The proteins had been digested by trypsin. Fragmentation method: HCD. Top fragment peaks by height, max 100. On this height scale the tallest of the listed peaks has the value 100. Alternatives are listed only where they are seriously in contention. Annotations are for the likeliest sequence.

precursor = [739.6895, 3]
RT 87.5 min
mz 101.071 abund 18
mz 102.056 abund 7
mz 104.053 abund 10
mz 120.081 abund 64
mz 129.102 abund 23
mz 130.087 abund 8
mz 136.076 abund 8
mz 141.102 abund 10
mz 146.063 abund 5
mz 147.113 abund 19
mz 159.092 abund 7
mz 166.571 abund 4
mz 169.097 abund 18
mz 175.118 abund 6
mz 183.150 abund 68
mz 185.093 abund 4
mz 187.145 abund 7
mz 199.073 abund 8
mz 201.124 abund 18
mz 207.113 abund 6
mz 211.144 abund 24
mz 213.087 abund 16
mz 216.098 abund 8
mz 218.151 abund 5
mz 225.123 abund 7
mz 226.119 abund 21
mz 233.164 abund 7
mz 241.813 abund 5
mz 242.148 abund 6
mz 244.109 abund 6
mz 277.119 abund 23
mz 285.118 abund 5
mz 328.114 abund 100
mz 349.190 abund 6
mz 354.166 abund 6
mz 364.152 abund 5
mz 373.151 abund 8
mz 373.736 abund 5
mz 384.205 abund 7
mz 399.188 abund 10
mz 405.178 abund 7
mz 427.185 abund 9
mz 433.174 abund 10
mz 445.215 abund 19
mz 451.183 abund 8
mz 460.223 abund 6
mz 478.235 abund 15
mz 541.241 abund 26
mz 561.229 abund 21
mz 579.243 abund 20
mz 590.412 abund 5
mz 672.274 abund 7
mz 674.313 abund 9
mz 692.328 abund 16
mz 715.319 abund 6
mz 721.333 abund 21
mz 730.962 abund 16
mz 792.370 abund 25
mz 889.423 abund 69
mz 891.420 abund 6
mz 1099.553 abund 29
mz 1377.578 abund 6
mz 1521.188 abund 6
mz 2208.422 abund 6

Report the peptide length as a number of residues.
Residue count: 20.

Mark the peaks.
147.113 y(1)
218.151 y(2)
349.190 y(3)
478.235 y(4)
721.333 y(6)
792.370 y(7)
889.423 y(8)
445.215 y(8)++
1099.553 y(10)
216.098 b(2)
579.243 b(5)
692.328 b(6)
129.102 y(1)-H2O
130.087 y(1)-NH3
201.124 y(2)-NH3
460.223 y(4)-H2O
199.073 b(2)-NH3
285.118 b(3)-H2O
433.174 b(4)-NH3
561.229 b(5)-H2O
674.313 b(6)-H2O
101.071 a(1)
141.102 internal-PA-CO
169.097 internal-PA
183.150 internal-IP-CO
185.093 internal-PD-CO
211.144 internal-IP
213.087 internal-PD
226.119 internal-PAG
244.109 internal-GW
277.119 internal-FE
328.114 internal-PDD
364.152 internal-SFE
373.151 internal-GWE
427.185 internal-PDDV
451.183 internal-SSFE
541.241 internal-PAGWE
102.056 Imm-E
104.053 Imm-M
120.081 Imm-F
159.092 Imm-W

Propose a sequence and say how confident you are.
QSSFEIPDDVPLPAGWEMAK
Conf.: very high, 99%
Could also be: nothing close

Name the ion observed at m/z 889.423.
m/z 889.423 is due to y(8), that is, the last 8 residues (PAGWEMAK), charge 1+.

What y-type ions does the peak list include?
y1, y2, y3, y4, y6, y7, y8 and y10.

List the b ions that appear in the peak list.
b2, b5 and b6.

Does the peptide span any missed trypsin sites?
It has none.